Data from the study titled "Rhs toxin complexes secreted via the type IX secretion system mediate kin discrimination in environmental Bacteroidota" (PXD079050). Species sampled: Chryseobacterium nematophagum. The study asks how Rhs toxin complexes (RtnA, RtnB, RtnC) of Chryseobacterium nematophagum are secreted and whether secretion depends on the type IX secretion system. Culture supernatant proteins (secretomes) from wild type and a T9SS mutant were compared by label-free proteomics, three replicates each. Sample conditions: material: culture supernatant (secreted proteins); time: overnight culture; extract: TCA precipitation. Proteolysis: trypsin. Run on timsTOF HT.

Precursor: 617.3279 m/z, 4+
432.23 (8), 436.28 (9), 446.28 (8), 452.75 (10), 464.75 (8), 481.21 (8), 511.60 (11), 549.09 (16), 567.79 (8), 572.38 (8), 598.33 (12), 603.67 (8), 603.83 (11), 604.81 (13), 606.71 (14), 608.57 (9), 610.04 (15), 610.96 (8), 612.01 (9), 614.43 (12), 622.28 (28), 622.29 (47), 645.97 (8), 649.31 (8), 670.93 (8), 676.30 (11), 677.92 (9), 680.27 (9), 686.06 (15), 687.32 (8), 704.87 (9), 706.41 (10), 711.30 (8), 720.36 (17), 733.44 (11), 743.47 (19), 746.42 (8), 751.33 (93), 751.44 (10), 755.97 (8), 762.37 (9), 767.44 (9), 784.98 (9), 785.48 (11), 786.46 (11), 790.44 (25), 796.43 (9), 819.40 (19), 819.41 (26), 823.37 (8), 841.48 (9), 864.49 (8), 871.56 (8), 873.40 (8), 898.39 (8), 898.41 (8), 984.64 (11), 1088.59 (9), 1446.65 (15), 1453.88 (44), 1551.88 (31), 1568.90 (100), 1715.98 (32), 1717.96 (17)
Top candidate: KSFSGDEFDNQNLIKELLQLK (probable)
Modified residues: none; Elemental formula: C110H176N28O36; Monoisotopic mass: 2465.2802 Da; Mass error: +0.9 ppm; Matched intensity: 39%; Backbone bonds with an ion: 7 of 20; Residues whose order the peaks leave open: K1-D6, N10-L13, E16-K21
Identified fragments:
b4-H2O	432.23
y7²⁺	436.28
b6	622.28
y6	743.47
b7	751.33
y7	871.56
b8	898.39
y8	984.64
y12	1453.88
y13-NH3	1551.88
y13	1568.90
y14	1715.98